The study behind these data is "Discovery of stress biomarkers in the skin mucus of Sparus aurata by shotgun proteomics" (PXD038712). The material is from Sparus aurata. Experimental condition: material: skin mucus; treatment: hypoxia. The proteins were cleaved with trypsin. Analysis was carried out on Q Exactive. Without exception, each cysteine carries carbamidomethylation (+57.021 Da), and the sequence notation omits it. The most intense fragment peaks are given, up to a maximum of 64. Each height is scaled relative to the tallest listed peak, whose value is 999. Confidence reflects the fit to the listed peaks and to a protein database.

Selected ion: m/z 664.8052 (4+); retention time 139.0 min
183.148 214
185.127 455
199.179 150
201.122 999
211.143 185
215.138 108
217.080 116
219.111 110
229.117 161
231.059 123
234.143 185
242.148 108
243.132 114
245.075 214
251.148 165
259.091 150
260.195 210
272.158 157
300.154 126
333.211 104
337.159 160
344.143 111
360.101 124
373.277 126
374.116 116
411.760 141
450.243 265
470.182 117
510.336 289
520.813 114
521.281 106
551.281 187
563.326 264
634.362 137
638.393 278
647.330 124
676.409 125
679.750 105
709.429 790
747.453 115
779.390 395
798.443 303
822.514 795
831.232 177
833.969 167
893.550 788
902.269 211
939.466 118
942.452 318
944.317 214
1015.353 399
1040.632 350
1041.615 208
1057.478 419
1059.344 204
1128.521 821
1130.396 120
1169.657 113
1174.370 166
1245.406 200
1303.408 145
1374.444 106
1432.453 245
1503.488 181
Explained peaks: y(2)+ (260.195); y(3)+ (373.277); y(4)+ (510.336); y(5)+ (638.393); y(6)+ (709.429); y(7)+ (822.514); y(7)++ (411.760); y(8)+ (893.550); y(9)++ (520.813); y(10)+ (1169.657); b(2)+ (185.127); b(3)+ (300.154); b(9)+ (1015.353); b(12)++ (679.750); a(3)+ (272.158); AQH internal (337.159); LDD internal (344.143); DDE internal (360.101); DEE internal (374.116); LAQH internal (450.243)
Putative peptide: LADCDHDGMLDDEEFALAQHLIK (prob. 99%)
PTMs: only the fixed ones
Matched intensity: 37%
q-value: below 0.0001
From protein: EH-domain containing 4 (ehd4, A0A671V8X3)
Precursor neutral mass: 2655.192 Da